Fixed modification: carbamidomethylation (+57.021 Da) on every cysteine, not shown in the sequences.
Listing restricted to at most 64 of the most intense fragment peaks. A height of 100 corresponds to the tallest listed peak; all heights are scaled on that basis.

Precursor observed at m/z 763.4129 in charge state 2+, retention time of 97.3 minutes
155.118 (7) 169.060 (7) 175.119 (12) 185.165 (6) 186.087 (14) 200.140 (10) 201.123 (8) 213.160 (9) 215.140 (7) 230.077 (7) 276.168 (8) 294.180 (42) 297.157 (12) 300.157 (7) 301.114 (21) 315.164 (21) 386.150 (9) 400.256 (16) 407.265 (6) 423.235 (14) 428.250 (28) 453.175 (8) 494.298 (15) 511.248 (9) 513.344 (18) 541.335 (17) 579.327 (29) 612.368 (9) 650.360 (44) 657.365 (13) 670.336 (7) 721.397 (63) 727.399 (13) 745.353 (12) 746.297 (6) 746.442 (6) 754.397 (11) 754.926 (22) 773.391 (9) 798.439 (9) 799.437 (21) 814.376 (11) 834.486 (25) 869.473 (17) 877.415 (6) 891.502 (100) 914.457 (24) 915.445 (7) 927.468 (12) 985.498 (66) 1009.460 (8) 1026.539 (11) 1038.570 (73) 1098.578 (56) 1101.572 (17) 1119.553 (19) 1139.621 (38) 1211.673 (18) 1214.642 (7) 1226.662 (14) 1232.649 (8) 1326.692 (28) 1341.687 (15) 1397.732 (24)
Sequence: KADIIADAAYSIFK
ID confidence: 99%
Mods: none
Elemental formula: C71H112N16O21
Calculated mass: 1524.8188 Da
Precursor mass error: -4.9 ppm
Explained intensity: 44%
Backbone bonds with an ion: 12 of 13
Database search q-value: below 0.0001
Neutral mass: 1524.811 Da
Stretches of unproven order: F13-K14
Explained peaks: 200.14 b2 | 201.12 internal SI | 294.18 y2 | 297.16 b3-H2O | 300.16 internal ADI | 315.16 b3 | 400.26 a4 | 407.27 y3 | 428.25 b4 | 494.30 y4 | 541.34 b5 | 612.37 b6 | 657.37 y5 | 727.40 b7 | 798.44 b8 | 799.44 y7 | 869.47 b9 | 914.46 y8 | 985.50 y9 | 1098.58 y10 | 1101.57 b11-H2O | 1119.55 b11 | 1211.67 y11 | 1214.64 b12-H2O | 1232.65 b12 | 1326.69 y12 | 1397.73 y13
Likely co-fragmented peptide: ANDSTFGLAAGVFTR/2 at m/z 763.88, with 175.12 y1 | 186.09 b2 | 276.17 y2 | 301.11 b3 | 423.24 y3 | 579.33 y5 | 650.36 y6 | 721.40 y7 | 834.49 y8 | 891.50 y9 | 1038.57 y10 | 1139.62 y11 | 1341.69 y13

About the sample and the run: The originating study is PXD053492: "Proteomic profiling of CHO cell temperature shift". The biological material was derived from Cricetulus griseus. Conditions of this sample: strain: CHO-K1 (monoclonal antibody producing); material: cells; medium: SFM-II; treatment: 37 °C (no shift). Proteins were proteolysed with trypsin. MS2 spectra: HCD, acquired on Orbitrap Eclipse.